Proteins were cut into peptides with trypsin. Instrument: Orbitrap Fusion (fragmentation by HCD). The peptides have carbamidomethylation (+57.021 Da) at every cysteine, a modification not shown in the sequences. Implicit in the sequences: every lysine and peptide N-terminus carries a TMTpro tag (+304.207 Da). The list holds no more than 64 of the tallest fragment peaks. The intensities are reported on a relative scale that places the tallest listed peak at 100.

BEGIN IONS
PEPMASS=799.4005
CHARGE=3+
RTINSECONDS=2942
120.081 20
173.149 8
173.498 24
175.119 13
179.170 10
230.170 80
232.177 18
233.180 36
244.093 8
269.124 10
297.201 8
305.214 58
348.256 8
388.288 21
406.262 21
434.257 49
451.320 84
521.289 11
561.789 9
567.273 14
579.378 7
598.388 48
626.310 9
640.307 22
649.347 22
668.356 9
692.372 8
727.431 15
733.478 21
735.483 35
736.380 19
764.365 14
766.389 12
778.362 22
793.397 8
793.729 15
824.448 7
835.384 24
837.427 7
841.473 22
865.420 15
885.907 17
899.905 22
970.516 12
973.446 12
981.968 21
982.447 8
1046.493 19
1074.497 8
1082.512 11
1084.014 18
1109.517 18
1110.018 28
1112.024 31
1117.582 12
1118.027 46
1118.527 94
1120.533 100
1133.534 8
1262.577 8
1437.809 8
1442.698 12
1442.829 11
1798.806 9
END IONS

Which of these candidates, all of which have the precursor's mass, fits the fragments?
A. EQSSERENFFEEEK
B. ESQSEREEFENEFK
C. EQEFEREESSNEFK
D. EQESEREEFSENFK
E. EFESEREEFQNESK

B, sequence ESQSEREEFENEFK.

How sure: high, 99%
Interpreted peaks: 120.081 (imm. F) | 305.214 (cleaved tag) | 406.262 (a1) | 434.257 (b1) | 451.320 (y1) | 521.289 (b2) | 567.273 (b7-NH3^2+) | 598.388 (y2) | 640.307 (b8^2+) | 649.347 (b3) | 727.431 (y3) | 736.380 (b4) | 766.389 (y9^2+) | 778.362 (b10^2+) | 793.397 (precursor-H2O^3+) | 793.729 (precursor-NH3^3+) | 824.448 (y4-NH3) | 835.384 (b11^2+) | 837.427 (a5) | 841.473 (y4) | 865.420 (b5) | 899.905 (b12^2+) | 970.516 (y5) | 973.446 (b13^2+) | 981.968 (y13^2+) | 1117.582 (y6) | 1133.534 (b7-NH3) | 1262.577 (b8-NH3) | 1798.806 (b12)